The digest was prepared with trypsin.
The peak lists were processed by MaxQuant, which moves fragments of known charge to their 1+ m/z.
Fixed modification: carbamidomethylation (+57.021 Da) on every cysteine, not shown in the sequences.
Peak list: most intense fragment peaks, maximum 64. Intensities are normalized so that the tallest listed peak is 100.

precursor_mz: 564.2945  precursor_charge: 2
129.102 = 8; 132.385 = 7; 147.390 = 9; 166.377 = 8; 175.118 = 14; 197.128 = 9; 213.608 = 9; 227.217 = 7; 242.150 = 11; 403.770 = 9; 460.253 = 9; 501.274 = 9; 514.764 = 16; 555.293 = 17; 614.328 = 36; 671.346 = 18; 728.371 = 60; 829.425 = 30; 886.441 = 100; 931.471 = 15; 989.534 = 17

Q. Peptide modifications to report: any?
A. No reportable modification.

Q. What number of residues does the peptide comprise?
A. Residues: 13.

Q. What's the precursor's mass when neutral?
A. The calculation (m/z − 1.00728) × 2 returns 1126.574 Da.

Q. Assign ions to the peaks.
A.
175.118  y1 +R
460.253  y4 +EGV
614.328  y6 +PG
671.346  y7 +G
728.371  y8 +G
829.425  y9 +T
886.441  y10 +G
242.150  b3 +GAL
555.293  p-H2O 2+

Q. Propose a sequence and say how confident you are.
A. GALGTGGPGEGVR (confident)

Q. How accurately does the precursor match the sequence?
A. Against the calculated m/z of 564.2938, the error is +1.2 ppm.

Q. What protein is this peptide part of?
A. Syntaxin-binding protein 5 isoform X1 (LOC113499801, A0A7E5W7B8, Trichoplusia ni), residues 225 to 237.